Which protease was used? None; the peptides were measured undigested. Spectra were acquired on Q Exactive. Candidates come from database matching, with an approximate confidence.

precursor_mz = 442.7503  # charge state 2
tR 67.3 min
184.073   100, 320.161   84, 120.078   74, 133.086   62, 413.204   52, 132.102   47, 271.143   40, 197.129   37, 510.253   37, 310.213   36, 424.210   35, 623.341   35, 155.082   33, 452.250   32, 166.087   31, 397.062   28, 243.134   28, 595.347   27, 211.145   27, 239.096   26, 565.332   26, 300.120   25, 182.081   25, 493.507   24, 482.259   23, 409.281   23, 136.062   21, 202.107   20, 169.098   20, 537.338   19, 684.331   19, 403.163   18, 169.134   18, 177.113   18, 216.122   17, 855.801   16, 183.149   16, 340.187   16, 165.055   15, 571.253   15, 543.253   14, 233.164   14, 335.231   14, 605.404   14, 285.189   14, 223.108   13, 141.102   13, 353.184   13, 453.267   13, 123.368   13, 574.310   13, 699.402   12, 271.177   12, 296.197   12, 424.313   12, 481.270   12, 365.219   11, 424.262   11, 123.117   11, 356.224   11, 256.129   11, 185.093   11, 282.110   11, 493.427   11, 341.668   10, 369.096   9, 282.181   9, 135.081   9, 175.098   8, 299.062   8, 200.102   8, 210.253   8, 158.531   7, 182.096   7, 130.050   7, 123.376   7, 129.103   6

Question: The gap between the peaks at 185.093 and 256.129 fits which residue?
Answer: Gap 71.036: alanine (A), residue mass 71.037.

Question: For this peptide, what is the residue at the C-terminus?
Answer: Phenylalanine [F].

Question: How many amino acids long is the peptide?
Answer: 9 residues in total.

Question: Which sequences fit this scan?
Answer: SPAPVLPGF (99%)

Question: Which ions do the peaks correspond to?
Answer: 120.078 Imm-F | 166.087 y1 | 185.093 b2 | 223.108 y2 | 256.129 b3 | 320.161 y3 | 353.184 b4 | 452.250 b5 | 537.338 a6 | 565.332 b6

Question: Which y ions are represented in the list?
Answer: y1, y2 and y3.